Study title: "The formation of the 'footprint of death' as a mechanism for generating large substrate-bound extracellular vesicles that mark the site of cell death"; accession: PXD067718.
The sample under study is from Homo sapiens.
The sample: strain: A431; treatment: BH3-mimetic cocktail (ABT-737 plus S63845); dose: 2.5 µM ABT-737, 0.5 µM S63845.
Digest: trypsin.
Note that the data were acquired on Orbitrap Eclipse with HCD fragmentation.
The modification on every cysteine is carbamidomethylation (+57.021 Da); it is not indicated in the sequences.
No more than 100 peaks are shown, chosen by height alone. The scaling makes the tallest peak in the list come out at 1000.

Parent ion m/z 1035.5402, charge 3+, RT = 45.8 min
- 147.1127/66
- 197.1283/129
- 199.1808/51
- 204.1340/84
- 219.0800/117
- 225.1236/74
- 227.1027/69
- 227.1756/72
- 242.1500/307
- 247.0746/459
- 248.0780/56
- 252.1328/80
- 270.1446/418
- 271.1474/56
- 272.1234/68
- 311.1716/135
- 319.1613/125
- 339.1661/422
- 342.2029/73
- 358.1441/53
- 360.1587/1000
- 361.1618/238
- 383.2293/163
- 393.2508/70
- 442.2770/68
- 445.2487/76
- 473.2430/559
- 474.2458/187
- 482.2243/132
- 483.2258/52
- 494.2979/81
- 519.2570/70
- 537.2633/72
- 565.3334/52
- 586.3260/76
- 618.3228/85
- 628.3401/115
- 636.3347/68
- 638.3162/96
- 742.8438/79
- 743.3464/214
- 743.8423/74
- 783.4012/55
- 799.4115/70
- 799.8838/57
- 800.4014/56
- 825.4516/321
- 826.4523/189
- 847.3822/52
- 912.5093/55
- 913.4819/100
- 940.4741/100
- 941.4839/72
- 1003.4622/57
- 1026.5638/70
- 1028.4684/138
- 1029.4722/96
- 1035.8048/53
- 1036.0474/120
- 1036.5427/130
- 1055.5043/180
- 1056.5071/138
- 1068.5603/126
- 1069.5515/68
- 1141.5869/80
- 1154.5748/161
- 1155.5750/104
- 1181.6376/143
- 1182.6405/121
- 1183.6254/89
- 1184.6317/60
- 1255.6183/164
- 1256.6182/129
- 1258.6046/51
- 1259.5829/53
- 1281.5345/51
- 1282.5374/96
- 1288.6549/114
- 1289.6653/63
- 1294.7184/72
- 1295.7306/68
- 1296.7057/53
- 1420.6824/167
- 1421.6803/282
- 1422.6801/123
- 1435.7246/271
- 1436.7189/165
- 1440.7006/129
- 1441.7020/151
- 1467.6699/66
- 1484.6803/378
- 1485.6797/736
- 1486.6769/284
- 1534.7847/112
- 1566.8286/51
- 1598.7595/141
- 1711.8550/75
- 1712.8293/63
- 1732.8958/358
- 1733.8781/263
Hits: {"(ac)-NIILEEGKEILVGDVGQTVDDPYATFVK": 0.85}
Modifications: acetylation on the N-terminus | Elemental formula: C140H222N32O47 | Theoretical neutral mass: 3103.5965 Da | Precursor mass error: +0.7 ppm | Share of listed intensity explained: 28% | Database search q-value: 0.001 | Protein: Cofilin-1 (CFL1, P23528) | Position in protein: 46-73 | Organism: Homo sapiens | Observed mass: 3103.599 Da | Order not fixed by the main ion series: N1-I2, L4-E9, V12-V15, G16-Q17, P22-Y23, F26-V27
Fragment annotation: 147.1127 (y1+), 197.1283 (y3++), 242.1500 (a2+), 252.1328 (b2-H2O+), 270.1446 (b2+), 271.1474 (b2+ isotope), 272.1234 (int. VGD), 383.2293 (b3+), 393.2508 (y3+), 483.2258 (int. YATF), 494.2979 (y4+), 519.2570 (y9-H2O++), 565.3334 (y5+), 825.4516 (y7+), 826.4523 (y7+ isotope), 940.4741 (y8+), 941.4839 (y8+ isotope), 1055.5043 (y9+), 1056.5071 (y9+ isotope), 1068.5603 (b9+), 1154.5748 (y10+), 1155.5750 (y10+ isotope), 1181.6376 (b10+), 1182.6405 (b10+ isotope), 1255.6183 (y11+), 1256.6182 (y11+ isotope), 1294.7184 (b11+), 1295.7306 (b11+ isotope), 1440.7006 (y13+), 1441.7020 (y13+ isotope)